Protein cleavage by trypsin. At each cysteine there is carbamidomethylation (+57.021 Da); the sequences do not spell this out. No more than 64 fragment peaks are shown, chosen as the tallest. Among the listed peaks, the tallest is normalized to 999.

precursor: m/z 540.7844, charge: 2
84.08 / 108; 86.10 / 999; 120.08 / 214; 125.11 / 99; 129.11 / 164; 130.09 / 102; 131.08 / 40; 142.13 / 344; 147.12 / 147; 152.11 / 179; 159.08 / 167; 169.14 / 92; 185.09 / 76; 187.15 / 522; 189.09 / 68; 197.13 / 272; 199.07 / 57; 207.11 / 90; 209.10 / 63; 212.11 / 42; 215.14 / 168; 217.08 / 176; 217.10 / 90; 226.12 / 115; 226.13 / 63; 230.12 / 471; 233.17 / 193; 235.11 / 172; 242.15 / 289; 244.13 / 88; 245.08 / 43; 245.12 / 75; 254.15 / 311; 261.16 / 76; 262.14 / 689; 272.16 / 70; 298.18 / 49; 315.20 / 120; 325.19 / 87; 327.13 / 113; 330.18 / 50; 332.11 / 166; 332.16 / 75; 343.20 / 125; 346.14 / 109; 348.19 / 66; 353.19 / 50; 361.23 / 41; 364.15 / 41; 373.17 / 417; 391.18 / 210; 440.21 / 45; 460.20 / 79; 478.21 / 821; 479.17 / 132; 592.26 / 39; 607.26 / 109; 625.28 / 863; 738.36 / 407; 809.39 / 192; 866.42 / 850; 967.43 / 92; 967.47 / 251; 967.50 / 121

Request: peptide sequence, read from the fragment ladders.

The 2+ precursor at m/z 540.7844 corresponds to a neutral mass of 1079.554 Da.

From a start of water plus a proton (19.018), the y ions read from the C-terminal end:
y2 262.14: +243.12 = a gap consistent with D + K, or R + S
y3 391.18: +129.04 = E
y4 478.21: +87.03 = S
y5 625.28: +147.07 = F
y6 738.36: +113.08 = L/I
y7 809.39: +71.03 = A
y8 866.42: +57.03 = G
y9 967.47: +101.05 = T
Going from the last y ion to the whole peptide (MH+): 113.09 = L/I

b ladder as read from the N-terminus, with a proton (1.007) as the base:
b2 215.14: +214.13 = a gap consistent with L/I + T
b3 272.16: +57.02 = G
b4 343.20: +71.04 = A

Result: LTGALFSE{243.12}, incomplete where a mass is shown. L = Leu or Ile.

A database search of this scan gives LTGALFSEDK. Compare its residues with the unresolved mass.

DK accounts for the 243.12 gap (calc. 243.122).
The peptide's calculated mass is 1079.550 Da.

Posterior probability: 99%
What each peak is:
120.08 F immonium
130.09 y(1)-NH3
159.08 int(TG)
187.15 a(2)
189.09 int(SE-CO)
197.13 b(2)-H2O
207.11 int(FS-CO)
215.14 b(2)
217.08 int(SE)
230.12 int(TGA)
235.11 int(FS)
242.15 int(GAL)
244.13 y(2)-H2O
245.12 y(2)-NH3
254.15 b(3)-H2O
262.14 y(2)
272.16 b(3)
315.20 a(4)
325.19 b(4)-H2O
330.18 int(LFS-H2O)
343.20 b(4)
346.14 int(FSE-H2O)
348.19 int(LFS)
364.15 int(FSE)
373.17 y(3)-H2O
391.18 y(3)
460.20 y(4)-H2O
478.21 y(4)
607.26 y(5)-H2O
625.28 y(5)
738.36 y(6)
809.39 y(7)
866.42 y(8)
967.47 y(9)